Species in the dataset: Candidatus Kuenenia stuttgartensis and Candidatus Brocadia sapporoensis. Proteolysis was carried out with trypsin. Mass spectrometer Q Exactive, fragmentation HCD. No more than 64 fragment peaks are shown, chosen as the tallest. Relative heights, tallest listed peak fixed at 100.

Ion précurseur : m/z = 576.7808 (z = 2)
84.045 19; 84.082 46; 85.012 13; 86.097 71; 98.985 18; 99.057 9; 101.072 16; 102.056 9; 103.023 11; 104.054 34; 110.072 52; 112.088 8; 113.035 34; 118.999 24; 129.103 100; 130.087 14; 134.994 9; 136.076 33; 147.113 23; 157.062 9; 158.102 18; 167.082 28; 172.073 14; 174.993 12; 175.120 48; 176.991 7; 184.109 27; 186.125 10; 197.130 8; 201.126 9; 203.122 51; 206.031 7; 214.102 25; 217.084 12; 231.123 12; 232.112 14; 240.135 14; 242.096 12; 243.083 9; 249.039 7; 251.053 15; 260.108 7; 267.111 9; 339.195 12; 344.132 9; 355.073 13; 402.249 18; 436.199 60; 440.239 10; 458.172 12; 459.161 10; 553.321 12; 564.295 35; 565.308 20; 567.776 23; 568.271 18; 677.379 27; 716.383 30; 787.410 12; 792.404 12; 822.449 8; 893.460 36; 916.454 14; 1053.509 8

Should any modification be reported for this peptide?
Negative.

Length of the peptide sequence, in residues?
It has 10 residues.

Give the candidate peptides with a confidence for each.
QMTDLKGTCR, 0.99

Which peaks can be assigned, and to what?
ion	m/z
immonium L/I	86.097
y4+	436.199
y1+	175.120
immonium K-NH3	84.082
y8+	893.460
y5+	564.295
immonium M	104.054
y6+	677.379
p-H2O++	567.776
immonium Q-NH3	84.045
p-NH3++	568.271
a1+	101.072
a2+	232.112
b4-H2O+	458.172
b2-H2O+	242.096
y6++	339.195
y7+	792.404
b4-NH3+	459.161
b2-NH3+	243.083
b3-NH3+	344.132
immonium R-NH3	112.088
b2+	260.108